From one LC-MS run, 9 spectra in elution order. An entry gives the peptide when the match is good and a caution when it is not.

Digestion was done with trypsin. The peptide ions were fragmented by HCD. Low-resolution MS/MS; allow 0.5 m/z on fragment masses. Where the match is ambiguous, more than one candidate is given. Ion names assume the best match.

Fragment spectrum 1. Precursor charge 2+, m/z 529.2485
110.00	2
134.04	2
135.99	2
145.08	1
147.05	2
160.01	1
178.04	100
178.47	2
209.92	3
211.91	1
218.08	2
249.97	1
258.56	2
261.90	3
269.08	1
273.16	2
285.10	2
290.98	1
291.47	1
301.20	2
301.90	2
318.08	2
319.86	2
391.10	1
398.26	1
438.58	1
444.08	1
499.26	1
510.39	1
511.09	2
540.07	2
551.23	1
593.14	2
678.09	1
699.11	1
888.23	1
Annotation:
  301.20 b2 +YH
Top hit: YHEC[Carbamidomethyl]HLAK
ID confidence: 0.35
Close rivals: something else, probability 0.65

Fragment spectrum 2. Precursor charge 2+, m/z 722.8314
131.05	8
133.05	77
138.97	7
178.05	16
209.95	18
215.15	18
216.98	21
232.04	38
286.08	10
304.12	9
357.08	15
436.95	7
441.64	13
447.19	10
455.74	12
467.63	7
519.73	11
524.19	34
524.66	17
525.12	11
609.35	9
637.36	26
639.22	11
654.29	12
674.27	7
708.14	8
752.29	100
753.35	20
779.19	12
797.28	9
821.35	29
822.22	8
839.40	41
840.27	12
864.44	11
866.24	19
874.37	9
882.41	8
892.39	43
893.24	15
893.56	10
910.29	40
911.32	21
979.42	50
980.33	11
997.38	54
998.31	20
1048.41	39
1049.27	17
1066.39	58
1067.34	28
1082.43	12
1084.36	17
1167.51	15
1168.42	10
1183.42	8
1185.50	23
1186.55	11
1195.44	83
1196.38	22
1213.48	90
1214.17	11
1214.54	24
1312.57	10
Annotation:
  133.05 y1 +N
  232.04 y2 +V
  524.19 b4
  637.36 b5 +L
  752.29 b6 +D
  839.40 b7 +S
  910.29 b8 +A
  455.74 b8 2+
  997.38 b9 +S
  1084.36 b10 +S
  1213.48 b11 +E
  1312.57 b12 +V
  215.15 y2-NH3
  821.35 b7-H2O
  892.39 b8-H2O
  979.42 b9-H2O
  1066.39 b10-H2O
  1195.44 b11-H2O
  609.35 a5
  882.41 a8
  1185.50 a11
  753.35 b6 M+1
  822.22 b7-H2O M+1
  840.27 b7 M+1
  893.24 b8-H2O M+1
  911.32 b8 M+1
  980.33 b9-H2O M+1
  998.31 b9 M+1
  1067.34 b10-H2O M+1
  1196.38 b11-H2O M+1
Top hit: ISH[Carbamidomethyl]ELDSASSEVN
ID confidence: 0.45
Close rivals: ISHE[Carbamidomethyl]LDSASSEVN, probability 0.25; something else, probability 0.30
Too few site-determining ions to place the modification firmly.

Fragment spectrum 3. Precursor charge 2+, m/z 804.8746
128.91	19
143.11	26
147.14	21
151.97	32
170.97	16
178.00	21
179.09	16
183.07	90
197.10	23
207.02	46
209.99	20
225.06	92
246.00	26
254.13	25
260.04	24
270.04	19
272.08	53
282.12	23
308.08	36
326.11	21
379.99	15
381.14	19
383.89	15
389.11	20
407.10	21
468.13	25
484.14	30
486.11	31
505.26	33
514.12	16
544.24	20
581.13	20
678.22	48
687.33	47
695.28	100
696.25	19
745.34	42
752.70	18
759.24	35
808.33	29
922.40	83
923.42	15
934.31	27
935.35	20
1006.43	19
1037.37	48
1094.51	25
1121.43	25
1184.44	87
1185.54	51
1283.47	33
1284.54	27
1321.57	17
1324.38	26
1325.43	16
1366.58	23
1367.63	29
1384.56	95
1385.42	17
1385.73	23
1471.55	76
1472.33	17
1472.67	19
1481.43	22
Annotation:
  272.08 y2 +D[Dehydrated]R
  484.14 y4 +PD
  695.28 y6 +PN
  808.33 y7 +L
  922.40 y8 +N
  1037.37 y9 +D
  1184.44 y10 +F
  1283.47 y11 +V
  1384.56 y12 +T
  1471.55 y13 +S
  225.06 b2 +HS
  326.11 b3 +T
  687.33 b6 +VFD
  254.13 y2-H2O
  581.13 y5-NH3
  678.22 y6-NH3
  1366.58 y12-H2O
  1367.63 y12-NH3
  207.02 b2-H2O
  308.08 b3-H2O
  407.10 b4-H2O
  197.10 a2
  544.24 a5
  696.25 y6 M+1
  923.42 y8 M+1
  1185.54 y10 M+1
  1284.54 y11 M+1
  1385.42 y12 M+1
Top hit: HSTVFDNLPNPDD[Dehydrated]R
ID confidence: 0.85
Close rivals: something else, probability 0.15
Modified residues: dehydration on D13; Bonds covered: 10 of 13

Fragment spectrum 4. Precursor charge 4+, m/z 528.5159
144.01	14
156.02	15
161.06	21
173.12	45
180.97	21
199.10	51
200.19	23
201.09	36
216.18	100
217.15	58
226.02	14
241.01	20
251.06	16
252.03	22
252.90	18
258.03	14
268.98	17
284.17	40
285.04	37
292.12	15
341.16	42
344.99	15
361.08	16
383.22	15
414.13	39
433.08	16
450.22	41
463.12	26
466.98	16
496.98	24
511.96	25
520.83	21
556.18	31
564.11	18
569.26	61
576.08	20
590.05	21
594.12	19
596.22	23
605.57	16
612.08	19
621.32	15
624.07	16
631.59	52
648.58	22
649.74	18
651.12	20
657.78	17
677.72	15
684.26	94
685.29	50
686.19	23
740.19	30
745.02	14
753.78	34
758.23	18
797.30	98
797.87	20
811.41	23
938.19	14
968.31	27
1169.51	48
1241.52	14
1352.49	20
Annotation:
  341.16 y2 +H[Carbamidomethyl]K
  569.26 y4 +LD
  684.26 y5 +D
  797.30 y6 +L
  520.83 y8 2+ +DK
  1169.51 y9 +E
  753.78 y12 2+ +HSL
  201.09 b2 +LS
  594.12 b10 2+
  657.78 b11 2+ +K
  745.02 y12-H2O 2+
  811.41 b7-H2O
  173.12 a2
Top hit: LSQEFHSLEDKLDLDH[Carbamidomethyl]K
ID confidence: 0.50
Close rivals: LSQEFHSLEDKLDLD[Carbamidomethyl]HK, probability 0.20; something else, probability 0.30
Too few site-determining ions to place the modification firmly.

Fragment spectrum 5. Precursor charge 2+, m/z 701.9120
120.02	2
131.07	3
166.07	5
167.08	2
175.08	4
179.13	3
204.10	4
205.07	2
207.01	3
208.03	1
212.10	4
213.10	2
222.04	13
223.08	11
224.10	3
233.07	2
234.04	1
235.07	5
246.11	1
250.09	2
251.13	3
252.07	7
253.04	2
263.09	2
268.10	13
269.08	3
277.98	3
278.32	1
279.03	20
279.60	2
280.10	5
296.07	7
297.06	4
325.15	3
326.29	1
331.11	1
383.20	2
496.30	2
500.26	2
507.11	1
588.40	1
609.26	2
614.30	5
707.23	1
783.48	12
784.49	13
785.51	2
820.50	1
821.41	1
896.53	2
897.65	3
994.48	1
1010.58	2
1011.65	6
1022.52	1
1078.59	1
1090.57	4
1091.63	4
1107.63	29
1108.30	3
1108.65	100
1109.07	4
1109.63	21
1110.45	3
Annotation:
  175.08 y1 +R
  783.48 y7
  896.53 y8 +L
  1107.63 y10 +PN
  296.07 b2 +[Carbamidomethyl]-TH
  1090.57 y10-NH3
  277.98 b2-H2O
  279.03 b2-NH3
  131.07 a1
  268.10 a2
Top hit: [Carbamidomethyl]-THPNLPVSVILR
ID confidence: 0.40
Close rivals: TH[Carbamidomethyl]PNLPVSVILR, probability 0.35; something else, probability 0.25
Too few site-determining ions to place the modification firmly.

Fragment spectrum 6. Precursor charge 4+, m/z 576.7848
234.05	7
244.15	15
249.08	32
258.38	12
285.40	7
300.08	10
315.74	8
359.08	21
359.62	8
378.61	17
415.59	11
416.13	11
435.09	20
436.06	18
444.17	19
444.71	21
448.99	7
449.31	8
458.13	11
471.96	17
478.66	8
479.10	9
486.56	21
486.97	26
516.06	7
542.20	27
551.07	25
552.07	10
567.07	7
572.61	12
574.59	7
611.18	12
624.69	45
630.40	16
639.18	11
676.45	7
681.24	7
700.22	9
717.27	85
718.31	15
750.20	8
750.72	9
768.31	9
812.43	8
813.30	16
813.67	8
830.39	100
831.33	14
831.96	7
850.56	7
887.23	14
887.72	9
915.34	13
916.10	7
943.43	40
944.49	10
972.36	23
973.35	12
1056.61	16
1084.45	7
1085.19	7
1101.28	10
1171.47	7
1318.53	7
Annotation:
  630.40 y4
  315.74 y4 2+
  717.27 y5 +S
  830.39 y6 +L
  943.43 y7 +L
  1056.61 y8 +L
  1171.47 y9 +D
  915.34 b7
  378.61 b9 3+ +FA
  624.69 b10 2+ +D
  681.24 b11 2+ +L
  812.43 y6-H2O
  249.08 a2
  458.13 b7 2+ or y11-H2O 3+
  572.61 prec-H2O 4+
  718.31 y5 M+1
  831.33 y6 M+1
  944.49 y7 M+1
Top hit: FETDREHFADLLLSNH[Carbamidomethyl]FR
ID confidence: 0.70
Close rivals: something else, probability 0.30

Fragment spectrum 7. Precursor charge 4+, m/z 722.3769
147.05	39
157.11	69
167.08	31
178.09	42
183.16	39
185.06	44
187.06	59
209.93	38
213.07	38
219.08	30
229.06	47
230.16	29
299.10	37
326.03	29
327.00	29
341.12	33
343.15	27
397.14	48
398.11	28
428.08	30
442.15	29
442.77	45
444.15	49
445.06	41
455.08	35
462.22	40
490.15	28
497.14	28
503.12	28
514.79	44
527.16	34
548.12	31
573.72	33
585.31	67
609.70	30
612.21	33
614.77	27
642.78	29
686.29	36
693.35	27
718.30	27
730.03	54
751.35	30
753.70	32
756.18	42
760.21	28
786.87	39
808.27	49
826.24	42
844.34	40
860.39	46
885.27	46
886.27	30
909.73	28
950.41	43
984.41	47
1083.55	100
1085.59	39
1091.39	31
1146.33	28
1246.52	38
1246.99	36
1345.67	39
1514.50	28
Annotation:
  147.05 y1 +K
  585.31 y5
  442.15 y8 2+ +GLK
  1083.55 y10 +EA
  1246.52 y11 +Y
  1345.67 y12 +V
  786.87 y15 2+ +GGL
  844.34 y16 2+ +D
  753.70 y22 3+
  185.06 b2 +AI
  686.29 b14 2+
  167.08 b2-H2O
  612.21 b6-NH3
  157.11 a2
  730.03 y13 2+ or y21 3+
Top hit: AISNNEADAVTLDGGLVYEAGLKPNNLK
ID confidence: 0.90
Close rivals: none
Modified residues: none; Bonds covered: 11 of 27

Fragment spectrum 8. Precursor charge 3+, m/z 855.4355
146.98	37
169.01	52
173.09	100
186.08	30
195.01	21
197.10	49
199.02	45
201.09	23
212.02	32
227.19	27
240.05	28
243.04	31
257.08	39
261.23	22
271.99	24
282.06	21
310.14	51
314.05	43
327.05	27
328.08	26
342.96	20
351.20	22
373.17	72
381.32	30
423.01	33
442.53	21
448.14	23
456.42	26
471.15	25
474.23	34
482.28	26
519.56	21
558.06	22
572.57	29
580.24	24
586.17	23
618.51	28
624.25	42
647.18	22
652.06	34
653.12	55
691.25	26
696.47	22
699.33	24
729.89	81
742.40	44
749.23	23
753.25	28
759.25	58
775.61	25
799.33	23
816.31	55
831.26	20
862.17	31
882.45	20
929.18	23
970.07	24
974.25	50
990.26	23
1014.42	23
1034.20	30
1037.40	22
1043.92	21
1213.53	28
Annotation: no ion series assigned
Top hit: no reliable match

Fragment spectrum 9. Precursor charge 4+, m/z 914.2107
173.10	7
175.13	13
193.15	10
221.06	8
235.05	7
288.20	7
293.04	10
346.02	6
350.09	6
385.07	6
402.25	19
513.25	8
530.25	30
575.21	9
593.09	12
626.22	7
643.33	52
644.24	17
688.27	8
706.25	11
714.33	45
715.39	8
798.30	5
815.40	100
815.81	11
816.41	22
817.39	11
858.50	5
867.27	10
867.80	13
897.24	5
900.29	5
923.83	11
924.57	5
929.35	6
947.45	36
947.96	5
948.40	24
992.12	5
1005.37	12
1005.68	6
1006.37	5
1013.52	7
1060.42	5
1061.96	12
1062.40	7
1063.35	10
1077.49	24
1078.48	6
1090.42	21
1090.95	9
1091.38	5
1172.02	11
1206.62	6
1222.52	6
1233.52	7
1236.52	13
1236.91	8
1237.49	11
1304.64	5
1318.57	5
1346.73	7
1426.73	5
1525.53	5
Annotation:
  175.13 y1 +R
  288.20 y2 +L
  402.25 y3 +N
  530.25 y4 +Q
  643.33 y5 +L
  714.33 y6 +A
  815.40 y7 +T
  1077.49 y9 +YV
  1206.62 y10 +E
  1426.73 y12 +GY
  593.09 b6
  706.25 b7 +L
  947.45 b9 +KI
  385.07 y3-NH3
  513.25 y4-NH3
  626.22 y5-NH3
  798.30 y7-NH3
  575.21 b6-H2O
  688.27 b7-H2O
  929.35 b9-H2O
  644.24 y5 M+1
  715.39 y6 M+1
  1078.48 y9 M+1
Top hit: DSADGFLKIPSKM[Carbamidomethyl]DFELYLGYEYVTALQNLR
ID confidence: 0.20
Close rivals: DSADGFLKIPSKMDFE[Carbamidomethyl]LYLGYEYVTALQNLR, probability 0.05; something else, probability 0.75
Too few site-determining ions to place the modification firmly.